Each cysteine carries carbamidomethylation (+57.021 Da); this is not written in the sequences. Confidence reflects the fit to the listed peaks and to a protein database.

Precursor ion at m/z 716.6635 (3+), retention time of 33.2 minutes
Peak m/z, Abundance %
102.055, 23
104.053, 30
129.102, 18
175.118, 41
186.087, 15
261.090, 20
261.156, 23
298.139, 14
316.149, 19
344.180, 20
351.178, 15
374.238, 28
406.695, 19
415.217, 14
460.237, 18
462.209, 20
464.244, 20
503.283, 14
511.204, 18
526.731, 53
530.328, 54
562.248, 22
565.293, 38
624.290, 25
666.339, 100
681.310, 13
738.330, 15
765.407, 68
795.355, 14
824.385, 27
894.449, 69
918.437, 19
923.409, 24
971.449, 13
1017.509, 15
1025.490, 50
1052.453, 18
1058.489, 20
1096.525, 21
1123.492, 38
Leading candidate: NHVCIGGGQEAMEVTTTSTR
Estimated confidence: 0.99
PTMs: only the fixed ones; Formula: C85H142N28O33S2; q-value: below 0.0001; From protein: Eukaryotic translation initiation factor 3 subunit I (LOC116295922, A0A6P8I4L7); Protein positions: 239-258; Neutral mass: 2146.969 Da; Residues whose order the peaks leave open: N1-V3, T17-T19
Identified fragments:
102.06 → immonium E
104.05 → immonium M
175.12 → y1
186.09 → internal GQ
261.09 → internal ME
351.18 → b3
462.21 → b9++
464.24 → y4
511.20 → b4
526.73 → b10++
562.25 → b11++
565.29 → y5
624.29 → b5
666.34 → y6
681.31 → b6
738.33 → b7
765.41 → y7
795.36 → b8
894.45 → y8
923.41 → b9
1025.49 → y9
1052.45 → b10
1096.53 → y10
1123.49 → b11

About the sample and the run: Sample origin: Actinia fragacea. Conditions of this sample: material: nematocysts; extract: SDT buffer protein extract, trypsin digest. Enzyme: trypsin. The mass spectrometer was Q Exactive HF.